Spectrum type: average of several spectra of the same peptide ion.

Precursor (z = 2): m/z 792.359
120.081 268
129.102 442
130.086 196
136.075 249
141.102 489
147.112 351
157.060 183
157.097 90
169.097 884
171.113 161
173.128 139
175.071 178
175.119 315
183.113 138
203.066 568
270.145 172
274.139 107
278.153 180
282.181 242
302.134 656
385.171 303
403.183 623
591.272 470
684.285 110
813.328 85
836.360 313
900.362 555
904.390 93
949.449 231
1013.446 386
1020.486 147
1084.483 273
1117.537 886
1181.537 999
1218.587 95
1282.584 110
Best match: SDVTPALSEM(ox)MQMK
How sure: 50%
Also possible: SDVTPALSEMM(ox)QMK, probability 50%
The peaks do not settle the modification site.
Source protein: Ancillary SecYEG translocon subunit (yfgM, P76576) | Residues: 187-200
Labelled peaks, assuming the first:
* 147.112 = y1
* 278.153 = y2
* 684.285 = y5
* 813.328 = y6
* 900.362 = y7
* 1013.446 = y8
* 1084.483 = y9
* 1181.537 = y10
* 591.272 = y10²⁺
* 1282.584 = y11
* 203.066 = b2
* 302.134 = b3
* 403.183 = b4
* 129.102 = y1-H2O
* 130.086 = y1-NH3
* 836.360 = y7-CH4SO
* 949.449 = y8-CH4SO
* 1020.486 = y9-CH4SO
* 1117.537 = y10-CH4SO
* 1218.587 = y11-CH4SO
* 385.171 = b4-H2O
* 175.071 = a2
* 274.139 = a3
* 141.102 = internal-PA-CO
* 169.097 = internal-PA
* 270.145 = internal-TPA
* 282.181 = internal-PAL

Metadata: The sample material stems from Escherichia coli. Note that fragmentation was by HCD.